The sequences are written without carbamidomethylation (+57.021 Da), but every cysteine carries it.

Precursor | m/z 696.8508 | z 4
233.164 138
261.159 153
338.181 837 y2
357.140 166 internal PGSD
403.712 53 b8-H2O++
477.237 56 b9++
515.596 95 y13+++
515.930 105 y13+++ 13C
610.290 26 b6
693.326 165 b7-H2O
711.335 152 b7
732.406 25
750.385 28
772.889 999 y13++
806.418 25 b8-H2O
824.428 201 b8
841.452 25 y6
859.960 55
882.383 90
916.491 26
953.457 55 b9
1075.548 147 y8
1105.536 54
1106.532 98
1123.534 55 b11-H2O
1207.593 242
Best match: GHSQSLTLESTVPGSDLSFFKLDYR
Estimated probability: 0.90
Close rivals: none
Elemental formula: C124H190N32O41
Monoisotopic mass: 2783.3766 Da
Error: -0.9 ppm
Explained intensity: 78%
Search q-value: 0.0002
Protein match: Outer membrane protein assembly factor BamA (bamA, Q88MH2)
Taxon: Pseudomonas putida
Order not shown by the fragments: G1-L6, S10-V12, P13-L17, S18-F19, F20-D23, Y24-R25

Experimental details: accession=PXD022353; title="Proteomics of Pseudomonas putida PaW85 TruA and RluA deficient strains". The sample was obtained from Pseudomonas putida KT2440. Proteolytic enzyme: trypsin. MS used: LTQ Orbitrap XL.